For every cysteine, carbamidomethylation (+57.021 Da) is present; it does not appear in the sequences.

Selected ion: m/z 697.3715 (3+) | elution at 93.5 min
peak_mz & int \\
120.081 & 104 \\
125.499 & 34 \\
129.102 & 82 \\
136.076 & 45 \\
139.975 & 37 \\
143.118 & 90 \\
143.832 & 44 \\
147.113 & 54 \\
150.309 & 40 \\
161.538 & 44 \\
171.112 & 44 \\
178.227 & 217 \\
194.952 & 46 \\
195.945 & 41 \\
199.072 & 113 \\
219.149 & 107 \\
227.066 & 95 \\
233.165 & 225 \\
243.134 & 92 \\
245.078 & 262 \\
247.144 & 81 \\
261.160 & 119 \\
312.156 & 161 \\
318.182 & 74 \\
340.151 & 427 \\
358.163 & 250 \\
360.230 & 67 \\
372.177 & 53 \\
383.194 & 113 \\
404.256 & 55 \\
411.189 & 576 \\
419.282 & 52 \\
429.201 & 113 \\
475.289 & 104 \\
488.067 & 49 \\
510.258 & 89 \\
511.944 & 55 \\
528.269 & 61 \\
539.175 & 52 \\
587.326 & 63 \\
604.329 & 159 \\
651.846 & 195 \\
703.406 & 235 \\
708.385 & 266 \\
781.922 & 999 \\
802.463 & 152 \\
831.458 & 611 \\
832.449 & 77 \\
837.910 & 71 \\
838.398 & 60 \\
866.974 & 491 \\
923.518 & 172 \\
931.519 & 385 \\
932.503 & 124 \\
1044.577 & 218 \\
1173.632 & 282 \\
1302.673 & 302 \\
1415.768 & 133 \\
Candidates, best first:
- EDLAVFIEELEVVEAKEK (0.99)
Modifications: none; Error: +4.6 ppm; Observed mass: 2089.093 Da
Identified fragments: 120.081: Imm-F; 129.102: y1-18; 143.118: AV-28 internal; 147.113: y1; 171.112: AV internal; 219.149: VF-28 internal; 227.066: b2-18; 233.165: FI-28 internal; 243.134: IE internal; 245.078: b2; 247.144: VF internal; 261.160: FI internal; 318.182: AVF internal; 340.151: b3-18; 358.163: b3; 360.230: VFI internal; 372.177: IEE internal; 404.256: y3; 411.189: b4-18; 429.201: b4; 475.289: y4; 510.258: b5-18; 528.269: b5; 587.326: y10^2; 604.329: y5; 651.846: y11^2; 703.406: y6; 708.385: y12^2; 781.922: y13^2; 802.463: y7; 831.458: y14^2; 866.974: y15^2; 923.518: y16^2; 931.519: y8; 1173.632: y10; 1302.673: y11; 1415.768: y12

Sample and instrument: The sample was taken from Mus musculus. Experimental condition: strain: MIN6; material: small extracellular vesicles from beta cells; treatment: pro-inflammatory cytokines. The peptides result from digestion with trypsin. The fragmentation method was HCD, and the measurements were made on Orbitrap Fusion Lumos.